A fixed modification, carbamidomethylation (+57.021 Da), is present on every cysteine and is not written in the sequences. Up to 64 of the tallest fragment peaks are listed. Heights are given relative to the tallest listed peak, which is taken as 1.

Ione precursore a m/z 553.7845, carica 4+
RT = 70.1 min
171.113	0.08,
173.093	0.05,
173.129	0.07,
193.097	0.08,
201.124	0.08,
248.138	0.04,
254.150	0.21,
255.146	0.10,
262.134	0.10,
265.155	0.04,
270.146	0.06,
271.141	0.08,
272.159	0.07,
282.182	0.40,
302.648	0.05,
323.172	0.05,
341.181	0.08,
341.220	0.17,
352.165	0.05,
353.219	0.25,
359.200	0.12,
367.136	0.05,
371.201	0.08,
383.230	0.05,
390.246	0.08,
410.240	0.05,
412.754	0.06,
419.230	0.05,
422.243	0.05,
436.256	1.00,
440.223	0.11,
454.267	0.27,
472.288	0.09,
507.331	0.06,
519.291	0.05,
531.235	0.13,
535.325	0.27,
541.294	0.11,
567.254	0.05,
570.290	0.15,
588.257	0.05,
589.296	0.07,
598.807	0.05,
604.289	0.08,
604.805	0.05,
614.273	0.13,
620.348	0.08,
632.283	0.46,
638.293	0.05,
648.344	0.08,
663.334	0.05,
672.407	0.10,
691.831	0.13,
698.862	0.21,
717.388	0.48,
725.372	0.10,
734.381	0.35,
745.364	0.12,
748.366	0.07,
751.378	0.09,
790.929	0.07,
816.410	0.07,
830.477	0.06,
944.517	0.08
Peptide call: RVDCTLATVDHNIPTESRK
Conf.: 0.99
Elemental formula: C91H154N30O32S
Monoisotopic mass: 2211.1066 Da
Precursor mass error: +1.0 ppm
Explained intensity: 44%
Bonds covered: 14 of 18
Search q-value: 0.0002
Protein match: 3-isopropylmalate dehydratase (LEU1, P07264)
Position in protein: 60-78
Protein's organism: Saccharomyces cerevisiae
Neutral mass: 2211.109 Da
Residues whose order the peaks leave open: R1-D3, S17-K19
Peak identities: 254.150 [int(ATV-H2O)] | 272.159 [int(ATV)] | 352.165 [int(VDH)] | 359.200 [y(6)^2+] | 367.136 [int(DHN)] | 371.201 [b(3)] | 390.246 [y(3)] | 519.291 [y(4)] | 531.235 [b(4)] | 541.294 [y(9)^2+] | 598.807 [y(10)^2+] | 604.289 [a(5)] | 614.273 [b(5)-H2O] | 620.348 [y(5)] | 632.283 [b(5)] | 648.344 [y(11)^2+] | 691.831 [b(12)^2+] | 698.862 [y(12)^2+] | 717.388 [y(6)] | 725.372 [y(13)-H2O^2+] | 734.381 [y(13)^2+] | 745.364 [b(6)] | 748.366 [b(13)^2+] | 790.929 [y(14)^2+] | 816.410 [b(7)] | 830.477 [y(7)] | 944.517 [y(8)]

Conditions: The sample analysed here came from Saccharomyces cerevisiae. Conditions of this sample: treatment: anti-FLAG pull-down (bait Xrn1-FLAG); extract: SDS-PAGE in-gel tryptic digest. The enzyme used for digestion was trypsin. MS2 spectra: HCD, acquired on Q Exactive.